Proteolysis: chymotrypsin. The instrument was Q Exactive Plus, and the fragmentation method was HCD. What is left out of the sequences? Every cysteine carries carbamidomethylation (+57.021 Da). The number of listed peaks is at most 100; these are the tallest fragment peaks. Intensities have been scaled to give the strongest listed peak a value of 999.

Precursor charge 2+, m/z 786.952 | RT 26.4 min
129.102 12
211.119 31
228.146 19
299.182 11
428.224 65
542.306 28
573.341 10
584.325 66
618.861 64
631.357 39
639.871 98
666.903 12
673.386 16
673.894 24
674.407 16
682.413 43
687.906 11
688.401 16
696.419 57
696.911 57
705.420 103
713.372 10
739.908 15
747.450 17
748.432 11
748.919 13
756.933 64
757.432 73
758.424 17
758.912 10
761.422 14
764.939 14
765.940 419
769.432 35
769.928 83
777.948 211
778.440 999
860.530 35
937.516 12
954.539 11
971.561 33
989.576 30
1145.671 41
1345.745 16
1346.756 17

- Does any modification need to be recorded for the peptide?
  No.

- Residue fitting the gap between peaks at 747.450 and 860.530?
  The residue mass of leucine or isoleucine (L/I) is 113.084, which matches the gap of 113.080.

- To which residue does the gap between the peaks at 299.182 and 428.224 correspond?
  Observed 129.042, residue mass 129.043, matched to glutamate (E).

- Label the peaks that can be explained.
  b2-NH3 211.119
b2 228.146
b3 299.182
b4 428.224
y9²⁺ 573.341
b5 584.325
b11-NH3²⁺ 631.357
b11²⁺ 639.871
y11²⁺ 673.386
y11²⁺ iso1 673.894
b12-NH3²⁺ 687.906
b12²⁺ 696.419
b6 713.372
y6 747.450
precursor-H2O²⁺ 777.948
precursor-NH3²⁺ 778.440
y7 860.530
b8-NH3 937.516
b8 954.539
y8-H2O 971.561
y8 989.576
y9 1145.671
y11 1345.745
y11 iso1 1346.756

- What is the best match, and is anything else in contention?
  {"ARAERELKPARIY": "99%"}

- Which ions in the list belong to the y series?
  y6, y7, y8, y9 and y11.

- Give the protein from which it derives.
  ATP synthase F(1) complex subunit gamma, mitochondrial (ATP5F1C, P36542), residues 57 to 69.